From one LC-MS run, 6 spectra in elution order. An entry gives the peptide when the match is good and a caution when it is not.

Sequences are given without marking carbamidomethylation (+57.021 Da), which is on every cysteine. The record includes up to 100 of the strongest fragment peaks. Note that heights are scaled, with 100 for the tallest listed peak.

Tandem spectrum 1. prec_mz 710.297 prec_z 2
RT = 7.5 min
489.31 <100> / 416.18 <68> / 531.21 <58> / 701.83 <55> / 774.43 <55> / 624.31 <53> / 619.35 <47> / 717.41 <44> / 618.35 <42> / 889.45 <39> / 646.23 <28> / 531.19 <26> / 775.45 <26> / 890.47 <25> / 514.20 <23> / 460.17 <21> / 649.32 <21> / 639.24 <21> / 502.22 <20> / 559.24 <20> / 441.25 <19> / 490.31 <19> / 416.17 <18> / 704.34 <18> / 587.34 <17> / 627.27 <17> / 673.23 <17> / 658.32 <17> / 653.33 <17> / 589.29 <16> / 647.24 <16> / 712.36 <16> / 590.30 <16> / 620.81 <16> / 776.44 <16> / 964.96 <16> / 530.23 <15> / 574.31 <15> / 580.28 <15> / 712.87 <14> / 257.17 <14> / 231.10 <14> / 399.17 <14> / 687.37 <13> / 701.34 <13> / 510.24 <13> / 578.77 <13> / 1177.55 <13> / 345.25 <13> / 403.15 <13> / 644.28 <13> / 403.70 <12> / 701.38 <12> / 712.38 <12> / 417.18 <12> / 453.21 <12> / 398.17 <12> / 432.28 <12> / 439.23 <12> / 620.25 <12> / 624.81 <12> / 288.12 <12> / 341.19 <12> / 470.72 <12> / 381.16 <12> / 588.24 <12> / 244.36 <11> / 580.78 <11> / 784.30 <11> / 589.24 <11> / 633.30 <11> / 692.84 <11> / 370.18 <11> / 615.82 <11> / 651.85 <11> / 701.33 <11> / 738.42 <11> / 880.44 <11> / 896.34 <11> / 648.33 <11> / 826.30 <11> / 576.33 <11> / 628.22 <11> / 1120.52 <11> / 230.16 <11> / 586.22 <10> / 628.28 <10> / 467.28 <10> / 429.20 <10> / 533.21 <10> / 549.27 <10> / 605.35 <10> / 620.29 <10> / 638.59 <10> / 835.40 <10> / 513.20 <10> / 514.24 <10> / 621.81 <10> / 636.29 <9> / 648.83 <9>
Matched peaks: no ion series assigned
Putative peptide: unassigned

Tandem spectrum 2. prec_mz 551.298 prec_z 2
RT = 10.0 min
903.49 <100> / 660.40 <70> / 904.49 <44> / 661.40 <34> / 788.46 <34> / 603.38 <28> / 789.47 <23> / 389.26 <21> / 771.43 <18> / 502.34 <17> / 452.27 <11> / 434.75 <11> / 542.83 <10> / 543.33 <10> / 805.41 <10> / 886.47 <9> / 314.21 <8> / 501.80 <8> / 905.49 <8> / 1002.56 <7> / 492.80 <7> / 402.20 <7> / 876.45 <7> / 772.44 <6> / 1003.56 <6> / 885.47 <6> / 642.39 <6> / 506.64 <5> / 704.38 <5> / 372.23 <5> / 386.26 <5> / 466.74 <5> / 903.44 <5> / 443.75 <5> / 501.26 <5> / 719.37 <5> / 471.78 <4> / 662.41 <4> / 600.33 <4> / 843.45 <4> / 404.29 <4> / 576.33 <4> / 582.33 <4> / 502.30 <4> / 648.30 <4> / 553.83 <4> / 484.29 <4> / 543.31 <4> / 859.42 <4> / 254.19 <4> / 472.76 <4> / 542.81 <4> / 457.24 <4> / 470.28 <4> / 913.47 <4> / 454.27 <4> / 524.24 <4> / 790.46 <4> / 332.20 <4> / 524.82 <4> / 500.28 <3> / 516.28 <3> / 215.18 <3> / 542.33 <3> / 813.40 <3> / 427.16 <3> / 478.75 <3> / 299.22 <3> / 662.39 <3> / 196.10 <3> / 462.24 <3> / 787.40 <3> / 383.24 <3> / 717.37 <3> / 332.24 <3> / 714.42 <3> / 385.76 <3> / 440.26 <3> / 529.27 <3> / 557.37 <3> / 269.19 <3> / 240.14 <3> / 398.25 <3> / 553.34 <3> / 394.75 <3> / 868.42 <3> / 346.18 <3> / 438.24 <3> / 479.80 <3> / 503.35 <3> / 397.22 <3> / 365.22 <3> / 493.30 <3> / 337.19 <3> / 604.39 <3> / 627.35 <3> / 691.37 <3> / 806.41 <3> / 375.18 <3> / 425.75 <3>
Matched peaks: 389.26: y3+ +VDR, 502.34: y4+ +I, 603.38: y5+ +T, 660.40: y6+ +G, 788.46: y7+ +Q, 903.49: y8+ +D, 452.27: y8++, 1002.56: y9+ +V, 314.21: b3+ +VVD, 600.33: b6+ +QGT, 372.23: y3-NH3+, 484.29: y4-H2O+, 642.39: y6-H2O+, 771.43: y7-NH3+, 885.47: y8-H2O+, 886.47: y8-NH3+, 582.33: b6-H2O+, 503.35: y4+ 13C, 604.39: y5+ 13C, 661.40: y6+ 13C, 772.44: y7-NH3+ 13C, 904.49: y8+ 13C
Putative peptide: VVDQGTIVDR
Confidence: confident, 99%
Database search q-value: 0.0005
Specificity: one end was not made by the enzyme

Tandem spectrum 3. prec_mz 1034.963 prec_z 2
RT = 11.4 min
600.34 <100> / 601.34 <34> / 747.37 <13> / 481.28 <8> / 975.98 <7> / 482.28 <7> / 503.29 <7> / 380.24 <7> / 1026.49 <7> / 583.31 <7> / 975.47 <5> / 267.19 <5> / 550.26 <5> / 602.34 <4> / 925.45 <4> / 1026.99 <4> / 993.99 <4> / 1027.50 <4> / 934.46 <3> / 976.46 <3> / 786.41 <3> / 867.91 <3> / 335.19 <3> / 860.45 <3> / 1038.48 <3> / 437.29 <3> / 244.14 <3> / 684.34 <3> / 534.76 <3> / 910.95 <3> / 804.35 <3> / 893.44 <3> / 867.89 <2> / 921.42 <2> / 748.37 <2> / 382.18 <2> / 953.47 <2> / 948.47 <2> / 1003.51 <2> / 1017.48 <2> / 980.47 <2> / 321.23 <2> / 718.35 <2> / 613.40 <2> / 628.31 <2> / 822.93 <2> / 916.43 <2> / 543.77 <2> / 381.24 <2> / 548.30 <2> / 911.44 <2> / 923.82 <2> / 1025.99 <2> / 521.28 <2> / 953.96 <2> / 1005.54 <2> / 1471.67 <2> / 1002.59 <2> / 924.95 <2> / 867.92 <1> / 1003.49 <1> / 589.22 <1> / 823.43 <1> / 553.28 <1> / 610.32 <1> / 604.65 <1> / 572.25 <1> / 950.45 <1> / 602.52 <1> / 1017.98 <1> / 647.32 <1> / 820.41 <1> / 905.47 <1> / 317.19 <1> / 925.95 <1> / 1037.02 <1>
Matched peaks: 335.19: y3+ +NTT, 503.29: y5+ +PA, 600.34: y6+ +P, 747.37: y7+ +M[+15.9949], 860.45: y8+ +L, 382.18: b3+ +EDH, 550.26: b5+ +PA, 718.35: b7+ +PA, 948.47: b9+ +TE, 583.31: y6-NH3+, 601.34: y6+ 13C, 748.37: y7+ 13C
Putative peptide: EDHPAPATESSSLM[+15.9949]PPANTT
Confidence: confident, 99%
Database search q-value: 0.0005
Specificity: one end was not made by the enzyme

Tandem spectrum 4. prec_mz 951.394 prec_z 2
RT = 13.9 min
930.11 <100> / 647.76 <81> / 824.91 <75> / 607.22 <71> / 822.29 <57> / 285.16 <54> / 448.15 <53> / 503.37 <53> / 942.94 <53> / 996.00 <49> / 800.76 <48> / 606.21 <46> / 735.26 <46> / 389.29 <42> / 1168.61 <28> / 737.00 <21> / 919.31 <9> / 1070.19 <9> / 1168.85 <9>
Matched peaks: 389.29: y3+ +TLR, 606.21: b6+, 735.26: b7+ +E, 822.29: b8+ +S
Putative peptide: ASGCDDESGDNEYITLR
Confidence: doubtful, 35%
Competing matches: something else (leaning, 65%)

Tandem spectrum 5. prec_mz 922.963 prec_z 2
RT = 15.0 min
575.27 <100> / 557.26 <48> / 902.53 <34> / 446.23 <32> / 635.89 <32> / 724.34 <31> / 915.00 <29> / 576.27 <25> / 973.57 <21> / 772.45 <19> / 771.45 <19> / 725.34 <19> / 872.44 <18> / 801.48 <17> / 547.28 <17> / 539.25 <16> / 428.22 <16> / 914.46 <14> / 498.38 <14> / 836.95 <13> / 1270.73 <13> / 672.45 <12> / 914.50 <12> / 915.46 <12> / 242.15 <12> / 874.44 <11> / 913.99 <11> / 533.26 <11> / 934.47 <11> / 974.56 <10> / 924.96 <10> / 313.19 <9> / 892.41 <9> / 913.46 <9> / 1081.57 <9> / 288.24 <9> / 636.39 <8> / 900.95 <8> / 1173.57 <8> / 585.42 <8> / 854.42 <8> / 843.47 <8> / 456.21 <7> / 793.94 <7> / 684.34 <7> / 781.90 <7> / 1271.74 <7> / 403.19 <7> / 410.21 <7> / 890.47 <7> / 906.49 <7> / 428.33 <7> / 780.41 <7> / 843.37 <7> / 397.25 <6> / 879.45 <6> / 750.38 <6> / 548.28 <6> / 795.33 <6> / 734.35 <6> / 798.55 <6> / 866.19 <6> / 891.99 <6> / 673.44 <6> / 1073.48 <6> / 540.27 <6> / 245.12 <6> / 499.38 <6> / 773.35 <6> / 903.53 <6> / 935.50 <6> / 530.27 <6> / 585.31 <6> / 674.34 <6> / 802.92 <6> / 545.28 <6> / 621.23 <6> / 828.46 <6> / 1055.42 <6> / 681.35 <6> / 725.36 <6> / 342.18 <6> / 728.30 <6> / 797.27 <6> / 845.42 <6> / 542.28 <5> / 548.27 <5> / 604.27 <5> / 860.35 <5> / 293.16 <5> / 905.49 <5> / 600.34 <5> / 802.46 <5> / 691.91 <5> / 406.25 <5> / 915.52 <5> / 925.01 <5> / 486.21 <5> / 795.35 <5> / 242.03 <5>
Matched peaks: 288.24: y2+ +IR, 498.38: y4+ +PL, 585.42: y5+ +S, 672.45: y6+ +S, 801.48: y7+ +E, 902.53: y8+ +T, 973.57: y9+ +A, 1270.73: y12+ +PTV, 635.89: y12++, 836.95: y16++, 446.23: b5+, 575.27: b6+ +E, 872.44: b9+ +PTV, 1173.57: b12+ +ATE, 242.15: b3-H2O+, 313.19: b4-H2O+, 428.22: b5-H2O+, 557.26: b6-H2O+, 854.42: b9-H2O+, 547.28: a6+, 913.99: prec-H2O++, 499.38: y4+ 13C, 576.27: b6+ 13C, 673.44: y6+ 13C, 802.46: y7+ 13C, 903.53: y8+ 13C, 974.56: y9+ 13C, 1271.74: y12+ 13C
Putative peptide: ATSADEPTVATESSPLIR
Confidence: confident, 99%
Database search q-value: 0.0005
Specificity: one end was not made by the enzyme

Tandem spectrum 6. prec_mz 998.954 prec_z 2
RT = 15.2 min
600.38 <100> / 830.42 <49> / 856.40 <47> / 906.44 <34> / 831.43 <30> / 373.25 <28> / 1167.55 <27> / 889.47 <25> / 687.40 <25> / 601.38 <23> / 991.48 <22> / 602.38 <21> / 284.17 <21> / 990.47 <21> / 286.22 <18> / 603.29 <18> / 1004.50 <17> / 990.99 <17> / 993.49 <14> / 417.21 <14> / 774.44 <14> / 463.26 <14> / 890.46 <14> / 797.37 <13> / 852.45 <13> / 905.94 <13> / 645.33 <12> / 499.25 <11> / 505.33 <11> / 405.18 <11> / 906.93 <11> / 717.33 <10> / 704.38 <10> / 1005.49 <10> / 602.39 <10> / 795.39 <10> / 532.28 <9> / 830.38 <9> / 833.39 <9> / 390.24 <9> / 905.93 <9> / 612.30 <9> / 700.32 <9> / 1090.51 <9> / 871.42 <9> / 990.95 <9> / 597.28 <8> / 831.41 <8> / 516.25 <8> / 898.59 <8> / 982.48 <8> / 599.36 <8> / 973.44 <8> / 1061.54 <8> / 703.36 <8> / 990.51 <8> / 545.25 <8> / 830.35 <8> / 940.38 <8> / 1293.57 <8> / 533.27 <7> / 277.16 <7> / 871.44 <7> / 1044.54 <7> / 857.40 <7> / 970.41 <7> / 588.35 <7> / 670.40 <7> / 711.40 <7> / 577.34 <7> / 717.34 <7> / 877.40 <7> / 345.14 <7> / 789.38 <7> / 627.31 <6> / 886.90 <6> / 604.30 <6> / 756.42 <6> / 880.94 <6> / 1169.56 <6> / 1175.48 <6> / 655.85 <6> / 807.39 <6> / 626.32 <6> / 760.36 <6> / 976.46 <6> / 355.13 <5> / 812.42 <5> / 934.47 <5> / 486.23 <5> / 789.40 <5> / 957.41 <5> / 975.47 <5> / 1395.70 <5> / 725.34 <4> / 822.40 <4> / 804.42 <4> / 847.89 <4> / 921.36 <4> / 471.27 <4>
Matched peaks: 390.24: y3+ +QDK, 600.38: y5+ +PL, 687.40: y6+ +S, 774.44: y7+ +S, 889.47: y8+ +D, 1004.50: y9+ +D, 1167.55: y10+ +Y, 856.40: y15++, 905.94: y16++ +V, 286.22: b3+ +SVV, 373.25: b4+ +S, 603.29: b6+ +DD, 717.33: b7+ +N, 830.42: b8+ +L, 993.49: b9+ +Y, 486.23: y4-NH3+, 670.40: y6-NH3+, 756.42: y7-H2O+, 871.42: y8-H2O+, 700.32: b7-NH3+, 812.42: b8-H2O+, 975.47: b9-H2O+, 976.46: b9-NH3+, 1090.51: b10-H2O+, 1293.57: b12-NH3+, 601.38: y5+ 13C, 604.30: b6+ 13C, 831.41: b8+ 13C, 890.46: y8+ 13C, 1005.49: y9+ 13C
Putative peptide: SVVSDDNLYDDSSPLQDK
Confidence: confident, 99%
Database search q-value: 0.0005
Specificity: one end was not made by the enzyme

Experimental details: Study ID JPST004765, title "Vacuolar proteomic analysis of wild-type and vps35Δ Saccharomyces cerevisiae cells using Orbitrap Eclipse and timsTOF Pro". This one is from Saccharomyces cerevisiae. Label-free proteomics of vacuoles isolated from wild-type and vps35Δ (retromer-deficient) Saccharomyces cerevisiae BY4741 cells harvested at stationary phase. The aim is to identify retromer cargoes that accumulate on vacuoles when retromer fails and that promote vacuolar membrane curvature linked to lipid droplet degradation. Recorded for this sample: strain: BY4741; material: isolated vacuoles; genotype: vps35 deletion; time: stationary phase. The digesting enzyme was trypsin. MS2 resolution: low (0.5 m/z tolerance).